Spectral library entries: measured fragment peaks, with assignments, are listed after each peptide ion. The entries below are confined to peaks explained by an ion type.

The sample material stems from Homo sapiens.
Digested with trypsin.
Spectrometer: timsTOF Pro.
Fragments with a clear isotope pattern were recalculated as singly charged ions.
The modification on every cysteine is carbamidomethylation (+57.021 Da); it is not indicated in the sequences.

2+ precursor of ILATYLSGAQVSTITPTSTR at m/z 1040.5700
298.211 133 b3
363.206 137 y3
544.314 207 b5-H2O
561.297 714 y5
562.319 377 b5
631.345 142 y12++
662.346 954 y6
675.402 293 b6
876.477 283 y8
890.499 355 b9
963.514 999 y9
1018.554 574 b10
1117.627 188 b11
1190.654 115 y11
1261.684 205 y12
1405.738 182 y14
1518.818 178 y15
Confidence: near certain

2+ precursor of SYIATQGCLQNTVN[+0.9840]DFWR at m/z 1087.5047
361.194 87 y2
364.183 180 b3
435.221 125 b4
508.269 466 y3
518.257 255 b5-H2O
623.298 164 y4
646.320 140 b6-H2O
647.323 167 y10++
664.326 109 b6
738.323 999 y5
837.392 194 y6
870.401 110 y14++
1052.479 350 y8
1122.522 91 b10
1180.548 244 y9
1923.921 151 y16
Confidence: near certain